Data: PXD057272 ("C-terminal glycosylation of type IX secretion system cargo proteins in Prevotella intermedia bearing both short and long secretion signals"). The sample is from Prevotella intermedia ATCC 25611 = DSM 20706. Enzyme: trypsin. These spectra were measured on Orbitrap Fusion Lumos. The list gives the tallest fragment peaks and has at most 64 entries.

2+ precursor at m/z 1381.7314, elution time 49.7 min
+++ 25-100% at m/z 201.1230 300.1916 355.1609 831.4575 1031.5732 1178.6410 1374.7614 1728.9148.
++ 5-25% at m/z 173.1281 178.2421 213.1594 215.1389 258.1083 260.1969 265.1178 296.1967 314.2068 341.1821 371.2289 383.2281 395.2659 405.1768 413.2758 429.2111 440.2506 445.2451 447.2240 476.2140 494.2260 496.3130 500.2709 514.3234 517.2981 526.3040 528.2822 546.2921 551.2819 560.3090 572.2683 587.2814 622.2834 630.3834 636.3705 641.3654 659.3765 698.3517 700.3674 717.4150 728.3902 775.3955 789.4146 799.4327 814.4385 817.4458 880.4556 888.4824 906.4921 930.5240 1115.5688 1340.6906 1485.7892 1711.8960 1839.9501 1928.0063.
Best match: TAVITYSAVQPEQPVFTVNSIQELK
Confidence: 90%
Theoretical neutral mass: 2761.4538 Da
Organism: Prevotella intermedia
Precursor neutral mass: 2761.448 Da
Annotation: 260.1969 is y(2), 517.2981 is y(4), 630.3834 is y(5), 717.4150 is y(6), 831.4575 is y(7), 930.5240 is y(8), 1031.5732 is y(9), 1178.6410 is y(10), 1374.7614 is y(12), 1728.9148 is y(15), 906.4921 is b(9), 371.2289 is y(3)-18, 500.2709 is y(4)-17, 814.4385 is y(7)-17, 1485.7892 is y(13)-17, 1711.8960 is y(15)-17, 1839.9501 is y(16)-17, 789.4146 is b(8)-18, 888.4824 is b(9)-18, 173.1281 is internal-TV-28, 201.1230 is internal-TV, 213.1594 is internal-VI, 215.1389 is internal-IT, 258.1083 is internal-EQ, 265.1178 is internal-TY, 296.1967 is internal-VIT-18, 314.2068 is internal-VIT, 355.1609 is internal-QPE, 445.2451 is internal-PVFT, 551.2819 is internal-PEQPV, 698.3517 is internal-PEQPVF